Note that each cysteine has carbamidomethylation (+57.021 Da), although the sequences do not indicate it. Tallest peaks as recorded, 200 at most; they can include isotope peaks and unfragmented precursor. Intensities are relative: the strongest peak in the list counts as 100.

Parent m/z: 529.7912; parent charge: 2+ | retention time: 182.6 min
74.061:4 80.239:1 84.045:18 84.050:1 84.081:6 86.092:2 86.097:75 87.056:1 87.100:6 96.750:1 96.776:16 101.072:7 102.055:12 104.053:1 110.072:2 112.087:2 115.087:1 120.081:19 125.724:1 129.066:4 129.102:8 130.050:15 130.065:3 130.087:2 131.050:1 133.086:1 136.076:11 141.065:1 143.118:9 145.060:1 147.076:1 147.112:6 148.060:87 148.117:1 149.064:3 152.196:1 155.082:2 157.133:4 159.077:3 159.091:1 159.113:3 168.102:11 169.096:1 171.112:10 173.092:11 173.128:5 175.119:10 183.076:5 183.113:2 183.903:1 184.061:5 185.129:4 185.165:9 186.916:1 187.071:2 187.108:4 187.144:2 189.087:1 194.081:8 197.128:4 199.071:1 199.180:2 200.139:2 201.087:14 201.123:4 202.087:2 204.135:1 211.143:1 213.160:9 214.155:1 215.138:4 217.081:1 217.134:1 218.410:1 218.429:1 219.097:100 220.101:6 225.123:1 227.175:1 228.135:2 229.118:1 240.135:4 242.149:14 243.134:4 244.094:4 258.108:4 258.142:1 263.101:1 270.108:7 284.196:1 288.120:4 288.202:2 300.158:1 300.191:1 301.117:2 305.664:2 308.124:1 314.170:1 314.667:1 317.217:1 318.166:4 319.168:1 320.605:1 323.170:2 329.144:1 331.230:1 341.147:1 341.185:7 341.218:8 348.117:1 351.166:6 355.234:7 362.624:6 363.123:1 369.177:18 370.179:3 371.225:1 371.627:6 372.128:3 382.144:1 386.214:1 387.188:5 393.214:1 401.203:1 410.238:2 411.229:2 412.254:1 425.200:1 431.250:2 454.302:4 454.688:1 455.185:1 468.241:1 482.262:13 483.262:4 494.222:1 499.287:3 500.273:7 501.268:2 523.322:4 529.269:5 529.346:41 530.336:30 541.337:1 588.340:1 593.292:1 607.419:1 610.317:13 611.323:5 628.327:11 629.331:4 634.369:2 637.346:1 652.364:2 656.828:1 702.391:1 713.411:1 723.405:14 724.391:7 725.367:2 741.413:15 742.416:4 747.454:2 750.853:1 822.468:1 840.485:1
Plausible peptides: {"EASVLQLVAE": "99%"}
Molecular formula: C46H79N11O17; Matched intensity: 62%; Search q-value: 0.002; Order taken from the database: E1-A2
Annotation: 84.045 imm(E-H2O), 86.097 imm(L/I), 87.100 imm(L/I) M+1, 101.072 imm(Q), 102.055 a1, 130.050 y1-H2O, 141.065 int AS-H2O, 143.118 int VA-CO, 148.060 y1, 149.064 y1 M+1, 159.077 int AS, 159.113 int SV-CO, 169.096 int SV-H2O, 171.112 int VA, 173.092 a2, 183.076 b2-H2O, 185.165 int VL-CO, 187.108 int SV, 201.087 b2, 213.160 int VL, 214.155 int LQ-CO, 219.097 y2, 220.101 y2 M+1, 242.149 int LQ, 270.108 b3-H2O, 284.196 int LVA, 288.120 b3, 300.158 y3-H2O, 300.191 int SVL, 318.166 y3, 319.168 y3 M+1, 341.218 int VLQ, 355.234 int LQL, 369.177 b4-H2O, 370.179 b4-H2O M+1, 387.188 b4, 412.254 int QLVA, 431.250 y4, 454.302 int VLQL, 482.262 b5-H2O, 483.262 b5-H2O M+1, 500.273 b5, 610.317 b6-H2O, 611.323 b6-H2O M+1, 628.327 b6, 629.331 b6 M+1, 723.405 b7-H2O, 724.391 b7-NH3, 741.413 b7, 742.416 b7 M+1, 822.468 b8-H2O, 840.485 b8

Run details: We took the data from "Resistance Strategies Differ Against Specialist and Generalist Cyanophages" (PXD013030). Conditions of this sample: organism: Synechococcus; treatment: cyanophage infection. Proteolysis: trypsin. Fragmentation was carried out by HCD, with Q Exactive as the instrument.